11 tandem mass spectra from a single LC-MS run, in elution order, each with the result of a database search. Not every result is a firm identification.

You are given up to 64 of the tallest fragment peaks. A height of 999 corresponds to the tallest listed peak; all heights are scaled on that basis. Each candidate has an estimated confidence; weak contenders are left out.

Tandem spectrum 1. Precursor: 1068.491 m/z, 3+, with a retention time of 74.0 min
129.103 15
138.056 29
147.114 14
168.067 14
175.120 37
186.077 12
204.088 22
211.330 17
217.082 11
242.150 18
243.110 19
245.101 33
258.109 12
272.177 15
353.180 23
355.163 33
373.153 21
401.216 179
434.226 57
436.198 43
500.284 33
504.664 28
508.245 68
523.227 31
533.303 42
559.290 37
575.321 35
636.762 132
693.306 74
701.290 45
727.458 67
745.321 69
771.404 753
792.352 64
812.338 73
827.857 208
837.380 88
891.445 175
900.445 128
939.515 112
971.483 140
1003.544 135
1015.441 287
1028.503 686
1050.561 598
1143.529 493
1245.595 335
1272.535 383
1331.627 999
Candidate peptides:
1. QGENRGEEDQEISEAVVSTDGAEPSSVPER with an M+2 precursor - probable
Chemical formula: C128H205N39O57
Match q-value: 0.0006
Precursor neutral mass: 3202.451 Da (M+2 peak)
Marked peaks:
175.12 → y1
401.22 → y3
500.28 → y4
771.40 → y7
900.45 → y8
971.48 → y9
1028.50 → y10
1143.53 → y11
636.76 → b11(2+)
693.31 → b12(2+)
827.86 → b15-18(2+)
217.08 → internal SE
258.11 → internal QE
355.16 → internal GAEP

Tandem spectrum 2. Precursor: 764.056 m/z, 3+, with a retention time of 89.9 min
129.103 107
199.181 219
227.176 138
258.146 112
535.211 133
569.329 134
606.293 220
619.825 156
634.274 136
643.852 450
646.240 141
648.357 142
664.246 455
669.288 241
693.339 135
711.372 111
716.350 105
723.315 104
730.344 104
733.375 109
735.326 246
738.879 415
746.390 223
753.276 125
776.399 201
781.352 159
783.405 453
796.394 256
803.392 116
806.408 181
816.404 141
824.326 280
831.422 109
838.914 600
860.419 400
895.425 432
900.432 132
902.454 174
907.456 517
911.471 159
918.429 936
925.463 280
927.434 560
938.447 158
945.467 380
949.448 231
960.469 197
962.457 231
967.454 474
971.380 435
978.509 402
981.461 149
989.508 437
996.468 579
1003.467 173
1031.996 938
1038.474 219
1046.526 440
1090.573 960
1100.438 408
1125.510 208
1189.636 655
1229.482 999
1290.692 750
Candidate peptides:
1. ILAGVDEDGETVTTDRDIIEK with an M+1 precursor - secure
Chemical formula: C96H161N25O39
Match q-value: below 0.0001
Precursor neutral mass: 2289.146 Da (M+1 peak)
Marked peaks:
1090.57 → y9
1189.64 → y10
1290.69 → y11
738.88 → y13(2+)
796.39 → y14(2+)
918.43 → y16(2+)
996.47 → y18(2+)
1032.00 → y19(2+)
227.18 → b2
569.33 → b6
129.10 → y1-18
258.15 → y2-18
981.46 → b10-18
199.18 → a2

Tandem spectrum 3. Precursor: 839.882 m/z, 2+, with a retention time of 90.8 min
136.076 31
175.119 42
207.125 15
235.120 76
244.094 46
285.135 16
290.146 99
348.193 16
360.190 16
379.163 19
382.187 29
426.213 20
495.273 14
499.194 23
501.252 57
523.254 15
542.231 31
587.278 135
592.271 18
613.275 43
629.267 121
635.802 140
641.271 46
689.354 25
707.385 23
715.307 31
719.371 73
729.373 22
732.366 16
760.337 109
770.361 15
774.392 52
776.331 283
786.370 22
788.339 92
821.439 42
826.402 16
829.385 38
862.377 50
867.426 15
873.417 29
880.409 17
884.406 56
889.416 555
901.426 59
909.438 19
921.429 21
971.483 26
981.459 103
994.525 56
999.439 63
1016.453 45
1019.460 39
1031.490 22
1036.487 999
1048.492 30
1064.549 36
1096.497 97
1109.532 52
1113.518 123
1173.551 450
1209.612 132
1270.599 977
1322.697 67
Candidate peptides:
1. GGEYPHFLFSHDDR with an M+2 precursor - secure
Chemical formula: C76H101N21O23
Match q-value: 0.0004
Precursor neutral mass: 1677.749 Da (M+2 peak)
Marked peaks:
175.12 → y1
290.15 → y2
542.23 → y4
629.27 → y5
776.33 → y6
889.42 → y7
1036.49 → y8
1173.55 → y9
587.28 → y9(2+)
1270.60 → y10
635.80 → y10(2+)
244.09 → b3
641.27 → b6
788.34 → b7
901.43 → b8
1048.49 → b9
1019.46 → y8-17
613.28 → a6
207.13 → internal PH-28
235.12 → internal PH
285.14 → internal HF
348.19 → internal LFS
382.19 → internal PHF
495.27 → internal PHFL
729.37 → internal PHFLFS
136.08 → immonium Y

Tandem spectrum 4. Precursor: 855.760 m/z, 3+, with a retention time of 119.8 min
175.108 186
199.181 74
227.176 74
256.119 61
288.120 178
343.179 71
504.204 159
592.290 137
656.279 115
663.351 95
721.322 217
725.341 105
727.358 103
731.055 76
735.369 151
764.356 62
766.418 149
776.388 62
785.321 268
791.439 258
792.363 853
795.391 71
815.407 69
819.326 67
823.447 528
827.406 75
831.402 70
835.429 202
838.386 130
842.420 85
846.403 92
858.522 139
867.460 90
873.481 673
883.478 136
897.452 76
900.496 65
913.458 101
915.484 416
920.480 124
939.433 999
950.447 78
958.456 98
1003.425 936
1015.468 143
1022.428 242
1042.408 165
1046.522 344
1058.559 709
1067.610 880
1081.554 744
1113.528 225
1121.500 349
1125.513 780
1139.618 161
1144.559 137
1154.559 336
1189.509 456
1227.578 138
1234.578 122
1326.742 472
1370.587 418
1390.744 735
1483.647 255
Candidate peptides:
1. TADIC[+57.0215]SSPSPASPAALFRPSAM[+15.9949]SVK with an M+1 precursor - uncertain
Precursor neutral mass: 2564.258 Da (M+1 peak)
Marked peaks:
735.37 → y7
1390.74 → y13
823.45 → y16(2+)
915.48 → y18(2+)
288.12 → b3
791.44 → y16-64(2+)

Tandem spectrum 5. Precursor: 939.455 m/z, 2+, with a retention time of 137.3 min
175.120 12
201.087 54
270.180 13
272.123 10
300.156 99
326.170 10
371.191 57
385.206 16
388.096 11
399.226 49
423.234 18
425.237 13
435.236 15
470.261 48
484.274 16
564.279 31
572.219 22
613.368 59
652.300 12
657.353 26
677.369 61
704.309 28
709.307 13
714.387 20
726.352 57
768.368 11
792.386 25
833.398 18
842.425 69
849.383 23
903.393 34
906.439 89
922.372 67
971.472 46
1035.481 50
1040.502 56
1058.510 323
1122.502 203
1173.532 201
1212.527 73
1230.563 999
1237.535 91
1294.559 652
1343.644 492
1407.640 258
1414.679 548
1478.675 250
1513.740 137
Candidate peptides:
1. AEVVALGDSENDLEM[+15.9949]LR with an M+1 precursor - secure
Chemical formula: C77H129N21O31S
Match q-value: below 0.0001
Precursor neutral mass: 1876.895 Da (M+1 peak)
Marked peaks:
175.12 → y1
435.24 → y3
564.28 → y4
677.37 → y5
792.39 → y6
906.44 → y7
1035.48 → y8
1122.50 → y9
1237.54 → y10
1294.56 → y11
1407.64 → y12
1478.68 → y13
201.09 → b2
300.16 → b3
399.23 → b4
470.26 → b5
842.43 → b9
971.47 → b10
613.37 → y5-64
1058.51 → y9-64
1173.53 → y10-64
1230.56 → y11-64
1343.64 → y12-64
1414.68 → y13-64
1513.74 → y14-64
270.18 → internal VVA

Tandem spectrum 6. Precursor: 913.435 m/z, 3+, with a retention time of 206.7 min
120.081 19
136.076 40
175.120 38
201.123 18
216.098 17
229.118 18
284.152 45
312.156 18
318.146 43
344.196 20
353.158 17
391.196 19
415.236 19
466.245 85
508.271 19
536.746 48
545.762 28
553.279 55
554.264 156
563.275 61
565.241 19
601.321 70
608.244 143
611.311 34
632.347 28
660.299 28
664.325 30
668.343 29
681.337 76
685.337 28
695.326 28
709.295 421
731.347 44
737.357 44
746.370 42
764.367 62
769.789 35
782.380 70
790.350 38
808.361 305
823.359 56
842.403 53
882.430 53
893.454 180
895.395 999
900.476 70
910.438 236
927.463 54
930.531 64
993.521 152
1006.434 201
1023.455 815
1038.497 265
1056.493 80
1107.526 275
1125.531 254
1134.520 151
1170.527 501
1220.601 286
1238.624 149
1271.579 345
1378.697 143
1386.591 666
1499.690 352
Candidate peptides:
1. GSAHLSQTQQSLLDTFQSVTGC[+57.0215]TDR with an M+1 precursor - secure
Chemical formula: C112H181N35O43S
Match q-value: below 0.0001
Precursor neutral mass: 2737.283 Da (M+1 peak)
Marked peaks:
175.12 → y1
391.20 → y3
608.24 → y5
709.30 → y6
808.36 → y7
895.40 → y8
1023.46 → y9
1170.53 → y10
1271.58 → y11
1386.59 → y12
1499.69 → y13
216.10 → b3
353.16 → b4
466.25 → b5
553.28 → b6
681.34 → b7
782.38 → b8
910.44 → b9
1038.50 → b10
1125.53 → b11
563.28 → b11(2+)
1238.62 → b12
790.35 → y7-18
1006.43 → y9-17
764.37 → b8-18
1107.53 → b11-18
554.26 → b11-18(2+)
1220.60 → b12-18
201.12 → internal LS
229.12 → internal LD
120.08 → immonium F

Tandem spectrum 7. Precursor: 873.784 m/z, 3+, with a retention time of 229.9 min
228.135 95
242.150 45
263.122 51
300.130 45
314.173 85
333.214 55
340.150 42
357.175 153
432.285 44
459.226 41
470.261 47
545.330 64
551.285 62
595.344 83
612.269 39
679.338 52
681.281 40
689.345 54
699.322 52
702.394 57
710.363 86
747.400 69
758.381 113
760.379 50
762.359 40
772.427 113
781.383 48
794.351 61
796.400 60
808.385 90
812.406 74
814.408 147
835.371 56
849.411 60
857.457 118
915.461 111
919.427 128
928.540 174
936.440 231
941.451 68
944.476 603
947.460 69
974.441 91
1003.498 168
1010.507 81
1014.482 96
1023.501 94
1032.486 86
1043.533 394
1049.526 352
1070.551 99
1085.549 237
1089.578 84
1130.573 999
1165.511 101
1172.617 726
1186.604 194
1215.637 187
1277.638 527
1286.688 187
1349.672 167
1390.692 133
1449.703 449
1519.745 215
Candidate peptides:
1. IQSALQMLNAVSGQQIQEQDFAAK with an M+1 precursor - probable
Chemical formula: C112H184N32O38S
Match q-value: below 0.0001
Precursor neutral mass: 2618.330 Da (M+1 peak)
Marked peaks:
551.29 → y5
679.34 → y6
808.39 → y7
936.44 → y8
1049.53 → y9
1449.70 → y13
242.15 → b2
1070.55 → b10
919.43 → y8-17
1032.49 → y9-17
915.46 → y17-17(2+)

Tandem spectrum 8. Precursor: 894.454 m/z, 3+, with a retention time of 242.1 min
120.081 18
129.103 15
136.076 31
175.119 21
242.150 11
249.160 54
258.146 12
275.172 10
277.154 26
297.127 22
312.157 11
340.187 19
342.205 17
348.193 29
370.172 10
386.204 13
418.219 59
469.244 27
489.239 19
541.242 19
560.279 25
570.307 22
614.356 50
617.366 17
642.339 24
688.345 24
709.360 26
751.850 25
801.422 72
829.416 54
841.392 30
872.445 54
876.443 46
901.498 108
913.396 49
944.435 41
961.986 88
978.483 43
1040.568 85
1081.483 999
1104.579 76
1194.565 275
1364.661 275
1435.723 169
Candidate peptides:
1. ASSSLEAITGAASVAGLLPAHNEDGWR with an M+1 precursor - probable
Chemical formula: C115H182N34O40
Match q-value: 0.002
Precursor neutral mass: 2680.340 Da (M+1 peak)
Marked peaks:
175.12 → y1
418.22 → y3
913.40 → y7
1081.48 → y9
541.24 → y9(2+)
1194.57 → y10
1364.66 → y12
1435.72 → y13
709.36 → y13-18(2+)
242.15 → internal AGL
258.15 → internal ASV

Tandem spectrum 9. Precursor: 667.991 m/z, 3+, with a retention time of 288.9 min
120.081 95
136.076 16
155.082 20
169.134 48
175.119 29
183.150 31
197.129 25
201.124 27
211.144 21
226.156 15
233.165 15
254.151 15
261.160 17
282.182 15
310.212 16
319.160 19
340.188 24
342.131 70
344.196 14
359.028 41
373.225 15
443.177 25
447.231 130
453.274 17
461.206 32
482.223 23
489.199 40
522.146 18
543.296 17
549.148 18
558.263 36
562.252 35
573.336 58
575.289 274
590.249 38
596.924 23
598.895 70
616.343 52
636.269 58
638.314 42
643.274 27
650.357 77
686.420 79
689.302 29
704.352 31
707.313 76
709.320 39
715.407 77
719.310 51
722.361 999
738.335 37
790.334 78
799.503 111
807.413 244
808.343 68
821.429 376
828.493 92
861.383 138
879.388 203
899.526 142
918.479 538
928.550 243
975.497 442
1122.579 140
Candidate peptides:
1. TPEDFFAAFGPVFQSNAR with an M+1 precursor - secure
Chemical formula: C93H129N23O27
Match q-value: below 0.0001
Precursor neutral mass: 2000.951 Da (M+1 peak)
Marked peaks:
175.12 → y1
447.23 → y4
575.29 → y5
722.36 → y6
821.43 → y7
918.48 → y8
975.50 → y9
1122.58 → y10
443.18 → b4
590.25 → b5
808.34 → b7
879.39 → b8
558.26 → y5-17
704.35 → y6-18
719.31 → b6-18
790.33 → b7-18
861.38 → b8-18
562.25 → a5
155.08 → internal GP
169.13 → internal PV-28
197.13 → internal PV
254.15 → internal GPV
342.13 → internal PED
344.20 → internal PVF
489.20 → internal PEDF
636.27 → internal PEDFF
120.08 → immonium F

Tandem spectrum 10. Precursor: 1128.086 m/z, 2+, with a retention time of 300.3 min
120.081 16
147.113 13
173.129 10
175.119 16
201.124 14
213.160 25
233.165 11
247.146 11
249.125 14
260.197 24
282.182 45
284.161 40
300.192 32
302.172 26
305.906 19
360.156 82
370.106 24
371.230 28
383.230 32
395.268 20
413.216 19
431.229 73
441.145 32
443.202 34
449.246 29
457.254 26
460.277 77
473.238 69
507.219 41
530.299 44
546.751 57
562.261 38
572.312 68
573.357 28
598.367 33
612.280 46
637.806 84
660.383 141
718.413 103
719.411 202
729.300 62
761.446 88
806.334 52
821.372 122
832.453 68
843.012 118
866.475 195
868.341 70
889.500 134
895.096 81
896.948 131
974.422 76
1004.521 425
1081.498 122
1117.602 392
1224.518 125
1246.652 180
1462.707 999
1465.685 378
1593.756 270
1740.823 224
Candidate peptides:
1. VISLTFMSEELDQTSLAELK with an M+1 precursor - secure
Chemical formula: C99H164N22O35S
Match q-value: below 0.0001
Precursor neutral mass: 2254.157 Da (M+1 peak)
Marked peaks:
147.11 → y1
260.20 → y2
460.28 → y4
573.36 → y5
660.38 → y6
761.45 → y7
889.50 → y8
1004.52 → y9
1117.60 → y10
1246.65 → y11
1462.71 → y13
1593.76 → y14
1740.82 → y15
213.16 → b2
300.19 → b3
371.23 → y3-18
282.18 → b3-18
395.27 → b4-18
173.13 → internal IS-28
201.12 → internal IS
249.13 → internal TF
284.16 → internal SLT-18
302.17 → internal SLT
120.08 → immonium F

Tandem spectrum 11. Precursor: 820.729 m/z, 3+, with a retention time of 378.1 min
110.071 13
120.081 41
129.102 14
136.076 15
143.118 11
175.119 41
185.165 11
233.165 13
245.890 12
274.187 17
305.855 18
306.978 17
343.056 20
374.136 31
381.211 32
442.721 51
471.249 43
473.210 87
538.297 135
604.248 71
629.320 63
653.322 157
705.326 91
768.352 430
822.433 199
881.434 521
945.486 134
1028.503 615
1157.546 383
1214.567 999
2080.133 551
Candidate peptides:
1. AGVPMEVMGLM[+15.9949]LGEFIDDYTVR with an M+1 precursor - outside chance
2. AGVPMEVM[+15.9949]GLMLGEFIDDYTVR with an M+1 precursor - outside chance
3. AGVPM[+15.9949]EVMGLMLGEFIDDYTVR with an M+1 precursor - outside chance
Precursor neutral mass: 2459.165 Da (M+1 peak)
Marked peaks for the first candidate:
175.12 → y1
274.19 → y2
538.30 → y4
653.32 → y5
768.35 → y6
881.43 → y7
1028.50 → y8
1157.55 → y9
1214.57 → y10
120.08 → immonium F
136.08 → immonium Y

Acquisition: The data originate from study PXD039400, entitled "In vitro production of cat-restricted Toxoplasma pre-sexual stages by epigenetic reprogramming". The study's record names Homo sapiens and Toxoplasma gondii RH. Experimental condition: strain: RH AP2XII-1 mAID / AP2XI-2 mAID; material: infected human foreskin fibroblast cells; genotype: AP2XII-1 and AP2XI-2 conditional double knockdown (auxin-inducible degron); treatment: indole-3-acetic acid (AP2 depletion); time: 48 h; medium: DMEM with 10% fetal bovine serum. Protein digestion was performed with trypsin. Analysis was carried out on Q Exactive HF.